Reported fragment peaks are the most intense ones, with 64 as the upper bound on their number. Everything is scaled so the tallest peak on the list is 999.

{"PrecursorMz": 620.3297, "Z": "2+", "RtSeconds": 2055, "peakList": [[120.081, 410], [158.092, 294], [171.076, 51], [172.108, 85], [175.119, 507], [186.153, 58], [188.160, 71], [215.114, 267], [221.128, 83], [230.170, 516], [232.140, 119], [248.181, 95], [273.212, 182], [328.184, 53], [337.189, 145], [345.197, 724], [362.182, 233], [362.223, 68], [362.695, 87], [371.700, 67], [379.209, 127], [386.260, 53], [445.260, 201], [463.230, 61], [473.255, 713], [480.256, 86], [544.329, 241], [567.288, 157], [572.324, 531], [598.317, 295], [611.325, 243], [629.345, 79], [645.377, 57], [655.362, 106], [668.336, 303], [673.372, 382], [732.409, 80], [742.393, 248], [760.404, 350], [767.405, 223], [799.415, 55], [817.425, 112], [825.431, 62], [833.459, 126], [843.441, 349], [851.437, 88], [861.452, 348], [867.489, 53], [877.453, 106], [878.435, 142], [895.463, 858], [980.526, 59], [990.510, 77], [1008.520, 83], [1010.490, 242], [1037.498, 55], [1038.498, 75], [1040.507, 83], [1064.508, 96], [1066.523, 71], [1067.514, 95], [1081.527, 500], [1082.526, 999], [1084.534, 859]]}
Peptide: [TMT6plex]-DQVTSTFGR
Est. probability: 99%
Mods: a TMT 6/10/11-plex tag on the N-terminus | Calculated mass: 1238.6458 Da | Matched intensity: 65% | Cleavages seen: 8 of 8 | Protein's organism: Drosophila melanogaster | Measured neutral mass: 1238.645 Da | Order taken from the database: none
Peaks accounted for:
120.081	imm(F)
158.092	y1-NH3
175.119	y1
215.114	y2-NH3
230.170	intact tag
232.140	y2
345.197	b1
362.182	y3-NH3
379.209	y3
445.260	a2
463.230	y4-NH3
473.255	b2
480.256	y4
544.329	a3
567.288	y5
572.324	b3
611.325	parent-H2O²⁺
645.377	a4
655.362	b4-H2O
668.336	y6
673.372	b4
732.409	a5
742.393	b5-H2O
760.404	b5
767.405	y7
833.459	a6
843.441	b6-H2O
861.452	b6
877.453	y8-H2O
878.435	y8-NH3
895.463	y8
980.526	a7
990.510	b7-H2O
1008.520	b7

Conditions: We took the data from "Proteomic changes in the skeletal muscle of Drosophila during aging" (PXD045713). The sample derives from Drosophila melanogaster. Digestion of the proteins employed trypsin. Precursors were fragmented using HCD; instrument: Orbitrap Fusion.